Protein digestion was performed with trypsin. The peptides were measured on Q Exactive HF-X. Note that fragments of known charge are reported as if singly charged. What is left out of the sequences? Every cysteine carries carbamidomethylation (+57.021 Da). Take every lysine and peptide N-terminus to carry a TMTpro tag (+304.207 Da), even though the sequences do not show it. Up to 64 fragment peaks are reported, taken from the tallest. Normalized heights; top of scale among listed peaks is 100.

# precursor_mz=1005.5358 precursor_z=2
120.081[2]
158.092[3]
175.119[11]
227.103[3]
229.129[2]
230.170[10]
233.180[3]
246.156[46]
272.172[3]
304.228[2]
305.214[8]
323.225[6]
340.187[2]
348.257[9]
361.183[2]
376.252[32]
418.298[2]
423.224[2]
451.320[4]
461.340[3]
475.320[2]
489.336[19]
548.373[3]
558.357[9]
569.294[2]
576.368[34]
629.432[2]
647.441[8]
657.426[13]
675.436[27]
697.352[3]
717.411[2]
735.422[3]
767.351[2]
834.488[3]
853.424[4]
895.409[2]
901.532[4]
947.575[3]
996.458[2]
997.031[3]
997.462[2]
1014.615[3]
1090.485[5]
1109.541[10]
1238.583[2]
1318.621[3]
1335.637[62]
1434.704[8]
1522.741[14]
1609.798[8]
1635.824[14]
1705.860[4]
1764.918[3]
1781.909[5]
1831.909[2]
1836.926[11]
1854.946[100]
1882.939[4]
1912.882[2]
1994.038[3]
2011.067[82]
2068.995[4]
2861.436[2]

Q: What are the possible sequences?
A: ALSVPELTQQMFDAR
Reliability: secure

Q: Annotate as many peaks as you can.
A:
- 1335.637: y11
- 246.156: y2
- 576.368: b3
- 376.252: b1
- 675.436: b4
- 489.336: b2
- 657.426: b4-H2O
- 175.119: y1
- 1109.541: y9
- 558.357: b3-H2O
- 348.257: a1
- 305.214: tag ion
- 1434.704: y12
- 647.441: a4
- 901.532: b6
- 1764.918: b13
- 697.352: int PELTQQ
- 548.373: a3
- 1318.621: y11-NH3
- 227.103: int PE
- 158.092: y1-NH3
- 461.340: a2
- 1014.615: b7
- 997.031: p-NH3^2
- 340.187: int PEL
- 997.462: y8 iso1
- 120.081: imm. F
- 361.183: y3
- 996.458: y8
- 895.409: y7
- 767.351: y6
- 229.129: y2-NH3
- 1238.583: y10
- 569.294: int PELTQ

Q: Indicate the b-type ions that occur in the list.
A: b1, b2, b3, b4, b6, b7 and b13.

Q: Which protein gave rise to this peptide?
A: Tubulin beta chain (LOC103064212, A0A9F2W9L4), residues 283 to 297.

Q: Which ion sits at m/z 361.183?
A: m/z 361.183 corresponds to y3, i.e. the last 3 residues (DAR), charge 1+.

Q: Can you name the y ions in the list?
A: y1, y2, y3, y6, y7, y8, y9, y10, y11 and y12.